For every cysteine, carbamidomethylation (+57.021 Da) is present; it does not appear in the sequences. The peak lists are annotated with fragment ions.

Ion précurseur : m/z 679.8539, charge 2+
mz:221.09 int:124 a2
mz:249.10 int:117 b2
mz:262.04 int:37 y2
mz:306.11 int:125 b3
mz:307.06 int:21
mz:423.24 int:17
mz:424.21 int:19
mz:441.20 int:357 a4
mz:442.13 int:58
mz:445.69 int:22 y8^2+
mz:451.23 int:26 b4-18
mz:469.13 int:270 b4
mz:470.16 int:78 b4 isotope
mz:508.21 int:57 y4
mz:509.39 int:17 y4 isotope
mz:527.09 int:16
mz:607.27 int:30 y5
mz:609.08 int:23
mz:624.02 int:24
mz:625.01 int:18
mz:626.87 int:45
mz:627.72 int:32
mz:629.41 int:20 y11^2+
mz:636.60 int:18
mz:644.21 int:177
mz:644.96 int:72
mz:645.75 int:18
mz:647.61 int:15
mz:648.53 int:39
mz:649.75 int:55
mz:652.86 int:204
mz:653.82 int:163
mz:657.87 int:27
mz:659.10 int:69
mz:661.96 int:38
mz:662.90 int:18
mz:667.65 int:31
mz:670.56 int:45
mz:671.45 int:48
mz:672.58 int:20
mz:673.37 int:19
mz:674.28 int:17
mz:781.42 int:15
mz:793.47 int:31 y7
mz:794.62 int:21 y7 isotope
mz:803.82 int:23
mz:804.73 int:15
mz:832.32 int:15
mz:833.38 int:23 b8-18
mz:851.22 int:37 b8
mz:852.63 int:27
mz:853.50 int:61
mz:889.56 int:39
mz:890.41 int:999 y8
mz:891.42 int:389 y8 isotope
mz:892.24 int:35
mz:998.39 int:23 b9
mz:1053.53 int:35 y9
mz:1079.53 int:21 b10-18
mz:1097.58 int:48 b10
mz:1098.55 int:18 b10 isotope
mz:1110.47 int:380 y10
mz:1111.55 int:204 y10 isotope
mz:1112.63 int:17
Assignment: TFGYPSVVFVN[Deamidated]K
Estimated probability: 99%
Modifications: deamidation on N11
Matched intensity: 68%
Bond coverage: 9 of 11
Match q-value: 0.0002
Observed mass: 1357.693 Da

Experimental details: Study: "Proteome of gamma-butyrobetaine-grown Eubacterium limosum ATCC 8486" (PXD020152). Organism: Eubacterium limosum. Sample details: strain: ATCC 8486; genome: CP019962.1; material: cells; treatment: gamma-butyrobetaine as growth substrate; dose: 50 mM; medium: defined anaerobic low salt medium. Digestion protease: trypsin. The instrument was Orbitrap Fusion. The fragment scans are low resolution (about ±0.5 m/z).